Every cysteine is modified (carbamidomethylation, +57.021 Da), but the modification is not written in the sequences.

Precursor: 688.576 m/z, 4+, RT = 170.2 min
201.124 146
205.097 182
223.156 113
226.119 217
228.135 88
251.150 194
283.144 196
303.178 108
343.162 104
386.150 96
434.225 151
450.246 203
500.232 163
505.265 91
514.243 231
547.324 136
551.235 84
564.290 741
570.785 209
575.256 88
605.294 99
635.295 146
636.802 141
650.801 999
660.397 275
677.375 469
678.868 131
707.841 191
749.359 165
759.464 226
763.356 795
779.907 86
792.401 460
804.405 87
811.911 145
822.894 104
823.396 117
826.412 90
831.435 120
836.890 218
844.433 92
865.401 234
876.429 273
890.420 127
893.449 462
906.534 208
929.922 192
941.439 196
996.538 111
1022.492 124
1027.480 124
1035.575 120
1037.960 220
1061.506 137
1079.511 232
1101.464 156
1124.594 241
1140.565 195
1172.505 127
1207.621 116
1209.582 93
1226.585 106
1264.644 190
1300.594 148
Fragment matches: y2+ 303.18, y3+ 450.25, y4+ 564.29, y5+ 677.38, y6+ 792.40, y7+ 893.45, y8+ 1022.49, y9+ 1079.51, y10+ 1226.59, b4+ 500.23, b7+ 890.42, b8+ 1027.48, b8++ 514.24, b8+++ 343.16, b9+ 1140.57, b9++ 570.79, b10+ 1300.59, b10++ 650.80, b12++ 763.36, b13++ 836.89, b14++ 865.40, b15++ 929.92, b17++ 1037.96, y7-NH3+ 876.43, y9-H2O+ 1061.51, int FG 205.10, int HI-CO 223.16, int PQ 226.12, int IN 228.14, int HI 251.15, int CPQ 386.15
Leading candidate: RMPDYINHICPQFGETDINFQR
Estimated probability: 99%
Molecular formula: C120H179N35O36S2
Explained intensity: 64%
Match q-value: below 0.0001
Observed mass: 2750.275 Da
Order not fixed by the main ion series: R1-D4, Y5-N7, P11-Q12, Q21-R22

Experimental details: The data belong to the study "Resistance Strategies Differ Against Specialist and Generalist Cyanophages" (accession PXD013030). Sample details: organism: Synechococcus; treatment: cyanophage infection. Peptides were generated by digestion with trypsin. Fragment spectra were generated by HCD and measured on Q Exactive.